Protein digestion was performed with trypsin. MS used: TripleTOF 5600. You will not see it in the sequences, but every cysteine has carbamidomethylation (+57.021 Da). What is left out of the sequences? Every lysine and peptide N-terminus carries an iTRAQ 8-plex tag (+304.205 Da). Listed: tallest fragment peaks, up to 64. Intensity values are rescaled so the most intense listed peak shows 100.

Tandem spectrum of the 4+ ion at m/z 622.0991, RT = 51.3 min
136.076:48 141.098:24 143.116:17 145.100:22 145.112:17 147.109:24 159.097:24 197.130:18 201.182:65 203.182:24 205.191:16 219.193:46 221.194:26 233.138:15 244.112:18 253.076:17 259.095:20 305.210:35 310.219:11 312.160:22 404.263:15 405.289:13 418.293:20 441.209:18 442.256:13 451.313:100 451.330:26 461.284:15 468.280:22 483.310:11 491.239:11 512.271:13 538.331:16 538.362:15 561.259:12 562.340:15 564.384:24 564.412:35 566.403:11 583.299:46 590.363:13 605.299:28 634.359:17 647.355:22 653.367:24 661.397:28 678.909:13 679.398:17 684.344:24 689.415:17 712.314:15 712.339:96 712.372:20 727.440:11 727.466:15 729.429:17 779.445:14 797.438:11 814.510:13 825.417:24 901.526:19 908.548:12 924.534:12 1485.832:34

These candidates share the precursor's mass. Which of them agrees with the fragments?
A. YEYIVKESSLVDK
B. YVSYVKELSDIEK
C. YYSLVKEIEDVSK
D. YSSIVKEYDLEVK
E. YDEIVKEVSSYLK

E

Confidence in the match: 0.99
Ions assigned: 451.31 y1 | 564.41 y2 | 727.47 y3 | 814.51 y4 | 901.53 y5 | 468.28 b1 | 583.30 b2 | 712.34 b3 | 825.42 b4 | 678.91 b6^2 | 1485.83 b7 | 442.26 y5-18^2 | 684.34 a3 | 136.08 imm. Y | 305.21 whole tag